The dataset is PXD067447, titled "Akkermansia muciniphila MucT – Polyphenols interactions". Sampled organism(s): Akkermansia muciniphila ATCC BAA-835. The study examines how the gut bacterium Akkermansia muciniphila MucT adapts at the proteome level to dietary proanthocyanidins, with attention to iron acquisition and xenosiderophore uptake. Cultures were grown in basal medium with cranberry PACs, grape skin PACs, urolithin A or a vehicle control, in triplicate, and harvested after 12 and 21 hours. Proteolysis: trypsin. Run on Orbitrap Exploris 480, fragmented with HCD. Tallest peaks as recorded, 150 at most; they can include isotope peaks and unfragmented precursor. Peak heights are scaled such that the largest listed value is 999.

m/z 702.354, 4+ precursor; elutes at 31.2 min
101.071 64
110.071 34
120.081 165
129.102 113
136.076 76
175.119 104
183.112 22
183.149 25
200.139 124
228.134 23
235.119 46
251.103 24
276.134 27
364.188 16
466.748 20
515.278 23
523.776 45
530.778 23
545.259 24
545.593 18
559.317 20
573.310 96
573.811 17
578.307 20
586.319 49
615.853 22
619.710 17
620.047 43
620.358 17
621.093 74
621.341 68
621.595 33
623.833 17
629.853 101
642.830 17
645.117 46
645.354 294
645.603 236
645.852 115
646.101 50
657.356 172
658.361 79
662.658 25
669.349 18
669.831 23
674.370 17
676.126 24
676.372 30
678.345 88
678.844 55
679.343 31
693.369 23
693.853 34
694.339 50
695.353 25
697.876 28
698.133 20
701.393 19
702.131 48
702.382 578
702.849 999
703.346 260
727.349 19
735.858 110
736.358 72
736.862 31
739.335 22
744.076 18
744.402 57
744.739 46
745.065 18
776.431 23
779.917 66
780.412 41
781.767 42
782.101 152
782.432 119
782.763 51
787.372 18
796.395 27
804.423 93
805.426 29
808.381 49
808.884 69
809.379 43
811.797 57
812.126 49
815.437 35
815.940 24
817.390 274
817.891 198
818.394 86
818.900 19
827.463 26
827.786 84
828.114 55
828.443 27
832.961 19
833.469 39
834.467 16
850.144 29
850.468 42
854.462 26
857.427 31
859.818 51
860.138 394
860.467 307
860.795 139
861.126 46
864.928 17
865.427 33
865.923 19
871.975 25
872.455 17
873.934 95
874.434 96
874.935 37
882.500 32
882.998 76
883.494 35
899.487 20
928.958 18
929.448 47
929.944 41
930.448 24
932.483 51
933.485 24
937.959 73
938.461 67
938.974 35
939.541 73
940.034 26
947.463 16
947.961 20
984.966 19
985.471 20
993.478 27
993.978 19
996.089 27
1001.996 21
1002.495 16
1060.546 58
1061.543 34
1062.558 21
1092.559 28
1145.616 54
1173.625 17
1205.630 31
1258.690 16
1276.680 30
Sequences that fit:
* KGESLAAFQQIYDAEYGYRDVARR, probability 99%
Modifications: none; Explained intensity: 31%; Protein match: Tetratricopeptide repeat protein (Amuc_1443, B2UKZ2); Residues: 430-453; Species: Akkermansia muciniphila; Stretches of unproven order: K1-L5, Y16-R23
Peak annotations:
175.119 y1
578.307 y9++
642.830 y10++
678.345 y11++
735.858 y12++
817.390 y13++
545.259 y13+++
873.934 y14++
937.959 y15++
1001.996 y16++
515.278 b5
586.319 b6
657.356 b7
804.423 b8
932.483 b9
466.748 b9++
1060.546 b10
530.778 b10++
1173.625 b11
669.349 y11-H2O++
669.831 y11-NH3++
727.349 y12-NH3++
808.381 y13-H2O++
808.884 y13-NH3++
864.928 y14-H2O++
865.427 y14-NH3++
928.958 y15-H2O++
929.448 y15-NH3++
993.478 y16-NH3++
776.431 a8
101.071 Imm-Q
120.081 Imm-F
136.076 Imm-Y
545.593 y13+++ M+1
658.361 b7 M+1
678.844 y11++ M+1
679.343 y11++ M+2
736.358 y12++ M+1
736.862 y12++ M+2
805.426 b8 M+1
809.379 y13-NH3++ M+1
817.891 y13++ M+1
818.394 y13++ M+2
818.900 y13++ M+3
865.923 y14-NH3++ M+1
874.434 y14++ M+1
874.935 y14++ M+2
929.944 y15-NH3++ M+1
930.448 y15-NH3++ M+2
933.485 b9 M+1
938.461 y15++ M+1
993.978 y16-NH3++ M+1
1002.495 y16++ M+1
1061.543 b10 M+1